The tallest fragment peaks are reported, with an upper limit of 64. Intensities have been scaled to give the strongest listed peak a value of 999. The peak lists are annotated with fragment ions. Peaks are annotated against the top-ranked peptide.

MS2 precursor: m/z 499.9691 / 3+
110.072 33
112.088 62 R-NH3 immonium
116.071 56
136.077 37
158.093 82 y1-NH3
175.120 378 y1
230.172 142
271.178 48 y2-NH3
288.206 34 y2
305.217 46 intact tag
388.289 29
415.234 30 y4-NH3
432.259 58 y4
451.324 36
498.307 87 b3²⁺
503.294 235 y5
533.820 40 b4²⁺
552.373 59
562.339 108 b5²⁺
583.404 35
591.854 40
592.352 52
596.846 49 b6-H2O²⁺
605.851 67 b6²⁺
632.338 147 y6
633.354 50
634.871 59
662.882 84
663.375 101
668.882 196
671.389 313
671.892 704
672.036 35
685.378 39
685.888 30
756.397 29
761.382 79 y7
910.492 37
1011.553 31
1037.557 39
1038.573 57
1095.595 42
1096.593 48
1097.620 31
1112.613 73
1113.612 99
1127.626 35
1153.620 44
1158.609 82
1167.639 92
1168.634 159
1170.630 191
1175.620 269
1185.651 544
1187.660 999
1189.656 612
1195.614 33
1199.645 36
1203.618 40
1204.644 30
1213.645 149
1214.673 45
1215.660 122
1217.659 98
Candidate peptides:
1. [TMTpro]-K[TMTpro]EEAGSLR (secure)
Modified residues: a TMTpro tag on the N-terminus and a TMTpro tag on K1
Formula: C52[13C]14H114N14[15N]4O20
Monoisotopic mass: 1496.8808 Da
Precursor mass error: +3.1 ppm
Matched intensity: 20%
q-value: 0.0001
Protein match: G protein-regulated inducer of neurite outgrowth 1 (Gprin1, Q3UNH4)
Residues: 121-128
Organism: Mus musculus
Neutral mass: 1496.885 Da
Order taken from the database: none

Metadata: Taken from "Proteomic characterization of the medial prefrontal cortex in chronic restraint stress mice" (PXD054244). Sample source (organism): Mus musculus. Sample details: material: medial prefrontal cortex. The digest was prepared with trypsin. Spectrometer: Orbitrap Fusion Lumos.